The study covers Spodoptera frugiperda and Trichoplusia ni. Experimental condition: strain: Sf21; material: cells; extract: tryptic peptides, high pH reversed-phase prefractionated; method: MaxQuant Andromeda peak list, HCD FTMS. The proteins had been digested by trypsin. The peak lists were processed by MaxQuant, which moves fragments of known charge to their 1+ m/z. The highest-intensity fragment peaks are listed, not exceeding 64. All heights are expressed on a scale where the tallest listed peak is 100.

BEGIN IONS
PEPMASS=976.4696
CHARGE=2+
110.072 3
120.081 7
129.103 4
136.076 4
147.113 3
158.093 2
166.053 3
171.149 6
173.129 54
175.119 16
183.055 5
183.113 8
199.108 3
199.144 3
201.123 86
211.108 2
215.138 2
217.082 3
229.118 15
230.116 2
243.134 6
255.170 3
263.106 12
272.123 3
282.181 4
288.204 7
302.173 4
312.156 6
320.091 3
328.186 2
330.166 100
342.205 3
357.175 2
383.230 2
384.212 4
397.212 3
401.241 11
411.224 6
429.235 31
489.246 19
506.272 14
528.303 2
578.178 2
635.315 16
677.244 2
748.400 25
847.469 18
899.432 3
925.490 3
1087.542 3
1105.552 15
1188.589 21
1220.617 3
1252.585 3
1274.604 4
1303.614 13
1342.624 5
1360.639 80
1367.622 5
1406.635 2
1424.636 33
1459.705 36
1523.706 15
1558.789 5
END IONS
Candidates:
  SLEVVGDM[Oxidation]EEVLEW[Dioxidation]LR: high
Molecular formula: C84H134N20O31S | Theoretical neutral mass: 1950.9245 Da | Precursor mass error: +0.1 ppm | Matched intensity: 88% | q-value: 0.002
Fragment annotation: 158.093 = y1-NH3 | 171.149 = int VV-CO | 173.129 = a2 | 175.119 = y1 | 183.113 = b2-H2O | 199.144 = int VV | 201.123 = b2 | 211.108 = int EV-H2O | 215.138 = int LE-CO | 229.118 = int EV | 243.134 = int LE | 272.123 = int VGD | 288.204 = y2 | 302.173 = a3 | 312.156 = b3-H2O | 320.091 = int GDM[Oxidation] | 328.186 = int EVV | 330.166 = b3 | 342.205 = int LEV | 401.241 = a4 | 411.224 = b4-H2O | 429.235 = b4 | 489.246 = y3-NH3 | 506.272 = y3 | 528.303 = b5 | 635.315 = y4 | 748.400 = y5 | 847.469 = y6 | 1087.542 = y8-H2O | 1105.552 = y8 | 1188.589 = y9-CH4SO | 1252.585 = y9 | 1303.614 = y10-CH4SO | 1360.639 = y11-CH4SO | 1367.622 = y10 | 1406.635 = y11-H2O | 1424.636 = y11 | 1459.705 = y12-CH4SO | 1523.706 = y12